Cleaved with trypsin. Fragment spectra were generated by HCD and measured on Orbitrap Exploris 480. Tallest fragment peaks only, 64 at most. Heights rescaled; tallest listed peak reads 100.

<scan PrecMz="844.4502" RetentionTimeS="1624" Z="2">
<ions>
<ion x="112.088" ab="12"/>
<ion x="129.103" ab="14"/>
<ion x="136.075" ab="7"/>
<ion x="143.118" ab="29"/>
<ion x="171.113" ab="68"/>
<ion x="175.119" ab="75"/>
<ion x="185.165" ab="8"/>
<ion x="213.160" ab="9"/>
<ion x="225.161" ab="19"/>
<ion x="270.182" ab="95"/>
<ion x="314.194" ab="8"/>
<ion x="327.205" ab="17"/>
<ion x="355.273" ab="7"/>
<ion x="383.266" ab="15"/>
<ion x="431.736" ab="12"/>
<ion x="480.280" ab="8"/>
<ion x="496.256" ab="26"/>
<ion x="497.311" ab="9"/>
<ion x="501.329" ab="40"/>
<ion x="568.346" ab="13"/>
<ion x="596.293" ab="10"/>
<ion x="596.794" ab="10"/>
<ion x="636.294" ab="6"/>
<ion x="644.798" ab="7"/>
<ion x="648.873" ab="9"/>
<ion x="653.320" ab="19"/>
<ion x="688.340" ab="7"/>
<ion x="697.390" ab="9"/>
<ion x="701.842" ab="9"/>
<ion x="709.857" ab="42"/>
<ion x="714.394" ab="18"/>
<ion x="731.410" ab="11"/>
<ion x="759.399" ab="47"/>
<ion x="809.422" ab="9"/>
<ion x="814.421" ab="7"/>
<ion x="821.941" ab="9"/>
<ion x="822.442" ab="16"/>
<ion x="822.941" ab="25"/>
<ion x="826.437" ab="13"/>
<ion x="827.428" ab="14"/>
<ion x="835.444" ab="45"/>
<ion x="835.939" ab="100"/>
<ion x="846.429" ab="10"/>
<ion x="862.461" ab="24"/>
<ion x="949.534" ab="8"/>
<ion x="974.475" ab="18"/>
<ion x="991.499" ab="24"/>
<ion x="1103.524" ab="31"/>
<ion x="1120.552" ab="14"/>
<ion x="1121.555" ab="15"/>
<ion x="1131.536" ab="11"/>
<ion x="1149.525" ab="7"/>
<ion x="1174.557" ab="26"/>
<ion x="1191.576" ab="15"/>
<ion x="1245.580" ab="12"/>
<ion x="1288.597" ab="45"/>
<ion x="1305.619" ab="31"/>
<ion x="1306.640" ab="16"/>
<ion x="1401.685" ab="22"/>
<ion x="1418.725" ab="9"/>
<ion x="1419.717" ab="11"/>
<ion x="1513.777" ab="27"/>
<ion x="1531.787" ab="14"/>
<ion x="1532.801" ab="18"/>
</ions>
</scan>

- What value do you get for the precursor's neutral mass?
  From (m/z − 1.00728) × 2 we get 1686.886 Da.

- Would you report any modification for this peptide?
  None to report.

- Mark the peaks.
  112.088: imm. R-NH3
143.118: a2
171.113: b2
175.119: y1
185.165: internal VL-CO
213.160: internal VL
270.182: b3
314.194: y2-NH3
327.205: internal VLN
355.273: a4
383.266: b4
431.736: y7++
480.280: b5-NH3
496.256: y8++
497.311: b5
501.329: y4
568.346: b6
596.293: y10++
596.794: y10++ 13C
644.798: y11-NH3++
653.320: y11++
697.390: b7
709.857: y12++
714.394: y6-NH3
731.410: y6
759.399: y13++
826.437: b8
835.444: parent-H2O++
835.939: parent-NH3++
862.461: y7
974.475: y8-NH3
991.499: y8
1103.524: y9-NH3
1120.552: y9
1121.555: y9 13C
1174.557: y10-NH3
1191.576: y10
1288.597: y11-NH3
1305.619: y11
1401.685: y12-NH3
1418.725: y12
1419.717: y12 13C
1513.777: b14

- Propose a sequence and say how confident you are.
  AVVLNAEEMTEAVRR
Probability: 0.99
Next best: nothing close